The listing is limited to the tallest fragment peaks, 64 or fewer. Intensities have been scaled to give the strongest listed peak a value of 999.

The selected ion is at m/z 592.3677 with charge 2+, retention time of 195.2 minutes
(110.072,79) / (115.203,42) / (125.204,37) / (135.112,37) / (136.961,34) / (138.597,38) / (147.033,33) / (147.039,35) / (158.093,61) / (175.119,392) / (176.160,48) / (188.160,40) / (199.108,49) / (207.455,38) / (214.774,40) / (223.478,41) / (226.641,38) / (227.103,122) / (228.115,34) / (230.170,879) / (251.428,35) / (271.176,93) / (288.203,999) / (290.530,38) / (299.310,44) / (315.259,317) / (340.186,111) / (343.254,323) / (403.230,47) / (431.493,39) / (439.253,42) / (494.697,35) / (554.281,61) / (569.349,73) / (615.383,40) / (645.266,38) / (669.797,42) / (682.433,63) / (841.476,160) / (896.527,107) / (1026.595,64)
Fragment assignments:
175.12: y1 +R
288.20: y2 +L
403.23: y3 +D
615.38: y5 +LV
841.48: y7 +PE
343.25: b1 +[+229.1629]-I
569.35: b3 +PE
682.43: b4 +L
896.53: b6 +VD
158.09: y1-17
271.18: y2-17
315.26: a1
199.11: int(PE-28)
227.10: int(PE)
340.19: int(PEL)
439.25: int(PELV)
554.28: int(PELVD)
230.17: intact tag
Sequence: [+229.1629]-IPELVDLR (confident)
PTMs: a TMT 6/10/11-plex tag on the N-terminus | Monoisotopic mass: 1182.7175 Da | Intensity explained: 81% | Bonds covered: 6 of 7 | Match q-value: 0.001 | Source protein: Acyl-CoA synthetase long chain family member 1 (G1SPB6) | Location: 12-19 | Taxon: Oryctolagus cuniculus | Residues the ladder does not order: P2-E3

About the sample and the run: Derived from Oryctolagus cuniculus. Digestion enzyme: trypsin. Fragmentation was carried out by HCD, with Q Exactive as the instrument.